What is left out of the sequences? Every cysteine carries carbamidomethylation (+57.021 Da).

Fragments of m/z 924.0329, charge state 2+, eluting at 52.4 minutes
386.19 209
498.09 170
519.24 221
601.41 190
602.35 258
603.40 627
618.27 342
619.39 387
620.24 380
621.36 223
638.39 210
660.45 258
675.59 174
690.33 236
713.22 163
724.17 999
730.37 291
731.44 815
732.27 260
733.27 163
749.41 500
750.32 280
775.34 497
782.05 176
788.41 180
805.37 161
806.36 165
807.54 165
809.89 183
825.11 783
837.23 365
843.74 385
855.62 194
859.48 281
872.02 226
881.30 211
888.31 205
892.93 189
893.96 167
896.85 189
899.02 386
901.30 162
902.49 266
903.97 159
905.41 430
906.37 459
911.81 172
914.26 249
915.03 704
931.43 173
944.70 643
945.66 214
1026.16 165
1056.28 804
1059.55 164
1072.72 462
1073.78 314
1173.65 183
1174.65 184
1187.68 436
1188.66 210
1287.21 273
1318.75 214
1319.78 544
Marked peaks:
y6 730.37
y7 843.74
y8 944.70
y9 1072.72
y10 1187.68
y11 1318.75
y12²⁺ 724.17
y14²⁺ 825.11
b6 660.45
b7 775.34
b15²⁺ 837.23
precursor-H2O²⁺ 915.03
y8 isotope 945.66
y9 isotope 1073.78
y10 isotope 1188.66
Candidate: VVSDKMDKTITVLIER, 0.99
Mods: none; Molecular formula: C80H143N21O26S; Mass error: +15.1 ppm; Intensity explained: 34%; Cleavages seen: 9 of 15; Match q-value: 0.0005; Measured neutral mass: 1846.051 Da; Order taken from the database: S3-D4, T11-E15

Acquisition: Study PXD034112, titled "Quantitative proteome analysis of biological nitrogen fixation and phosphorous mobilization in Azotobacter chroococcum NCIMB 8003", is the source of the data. Conditions of this sample: organism: Azotobacter chroococcum; strain: NCIMB 8003; material: cells. The proteins had been digested by trypsin. Note that the data were acquired on Orbitrap Fusion with CID fragmentation. The fragment scans are low resolution (about ±0.5 m/z).